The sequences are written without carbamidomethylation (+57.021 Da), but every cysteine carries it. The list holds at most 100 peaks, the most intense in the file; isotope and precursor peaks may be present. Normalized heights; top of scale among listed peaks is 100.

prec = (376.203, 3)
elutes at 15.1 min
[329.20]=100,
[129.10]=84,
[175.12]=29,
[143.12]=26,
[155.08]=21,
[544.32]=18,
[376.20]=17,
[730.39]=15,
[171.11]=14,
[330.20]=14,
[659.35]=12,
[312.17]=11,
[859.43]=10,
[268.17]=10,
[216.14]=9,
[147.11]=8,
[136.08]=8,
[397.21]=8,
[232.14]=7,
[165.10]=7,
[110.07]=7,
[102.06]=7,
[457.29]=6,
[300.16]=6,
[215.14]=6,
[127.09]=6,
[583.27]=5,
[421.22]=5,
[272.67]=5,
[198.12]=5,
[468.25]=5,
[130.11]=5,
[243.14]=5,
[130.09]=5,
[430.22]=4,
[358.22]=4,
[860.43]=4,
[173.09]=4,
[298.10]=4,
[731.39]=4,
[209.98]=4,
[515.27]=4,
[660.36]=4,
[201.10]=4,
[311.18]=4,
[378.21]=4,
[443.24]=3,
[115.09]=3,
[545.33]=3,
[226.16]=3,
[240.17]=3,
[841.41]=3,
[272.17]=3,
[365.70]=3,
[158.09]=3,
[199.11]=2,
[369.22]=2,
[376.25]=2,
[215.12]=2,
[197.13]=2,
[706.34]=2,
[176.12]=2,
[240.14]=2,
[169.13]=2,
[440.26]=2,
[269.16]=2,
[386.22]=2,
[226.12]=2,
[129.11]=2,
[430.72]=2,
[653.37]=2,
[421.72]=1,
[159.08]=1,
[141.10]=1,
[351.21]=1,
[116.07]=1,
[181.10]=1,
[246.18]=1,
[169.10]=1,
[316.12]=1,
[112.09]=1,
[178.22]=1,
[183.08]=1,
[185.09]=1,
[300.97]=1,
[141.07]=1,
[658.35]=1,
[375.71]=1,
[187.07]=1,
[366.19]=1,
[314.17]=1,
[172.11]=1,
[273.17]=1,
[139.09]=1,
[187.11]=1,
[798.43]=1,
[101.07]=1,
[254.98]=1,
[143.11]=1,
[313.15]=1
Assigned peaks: 175.12 (y(1) +R), 232.14 (y(2) +G), 329.20 (y(3) +P), 165.10 (y(3)^2), 457.29 (y(4) +K), 544.32 (y(5) +S), 272.67 (y(5)^2), 659.35 (y(6) +D), 730.39 (y(7) +A), 365.70 (y(7)^2), 859.43 (y(8) +E), 430.22 (y(8)^2), 515.27 (y(10)^2 +GL), 155.08 (b(2) +PG), 268.17 (b(3) +L), 397.21 (b(4) +E), 468.25 (b(5) +A), 583.27 (b(6) +D), 158.09 (y(1)-NH3), 215.12 (y(2)-NH3), 311.18 (y(3)-H2O), 312.17 (y(3)-NH3), 421.22 (y(8)-H2O^2), 127.09 (a(2)), 240.17 (a(3)), 369.22 (a(4)), 440.26 (a(5)), 376.20 (p^3), 143.12 (int(GL-CO)), 159.08 (int(AD-CO)), 171.11 (int(GL)), 187.07 (int(AD)), 198.12 (int(SK-H2O)), 215.14 (int(LE-CO)), 216.14 (int(SK)), 226.16 (int(KP)), 243.14 (int(LE)), 298.10 (int(EAD-H2O)), 300.16 (int(GLE)), 316.12 (int(EAD)), 102.06 (immonium E), 112.09 (immonium R-NH3), 129.11 (immonium R), 176.12 (y(1) 13C), 273.17 (y(5)^2 13C), 330.20 (y(3) 13C), 366.19 (y(7)^2 13C), 421.72 (y(8)-H2O^2 13C), 430.72 (y(8)^2 13C), 545.33 (y(5) 13C), 660.36 (y(6) 13C), 731.39 (y(7) 13C), 860.43 (y(8) 13C)
Likeliest peptide: PGLEADSKPGR (prob. 0.99)
Modifications: none; Molecular formula: C47H79N15O17; Calculated monoisotopic mass: 1125.5778 Da; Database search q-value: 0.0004; Precursor neutral mass: 1125.587 Da; Order not fixed by the main ion series: none

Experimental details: Sample conditions: run type: standard; material: synthetic tryptic peptide pool. Precursors were fragmented using HCD; instrument: Orbitrap Fusion ETD. Source: synthetic peptides.